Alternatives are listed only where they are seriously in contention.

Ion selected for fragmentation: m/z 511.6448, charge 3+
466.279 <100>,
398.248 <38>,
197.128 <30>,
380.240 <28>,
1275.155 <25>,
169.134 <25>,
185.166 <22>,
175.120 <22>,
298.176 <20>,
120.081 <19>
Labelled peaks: 175.120 y1 +R, 466.279 y4 +PPP, 298.176 b3-H2O, 169.134 internal VP-CO, 197.128 internal VP
Possible identities: {"TTLIQALAGVVPPPR": 0.60}

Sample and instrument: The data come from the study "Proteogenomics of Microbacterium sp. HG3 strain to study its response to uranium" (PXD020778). Sampled organism(s): Microbacterium sp. Recorded for this sample: strain: HG3. Cleaved with trypsin. The measurements were made on Q Exactive HF.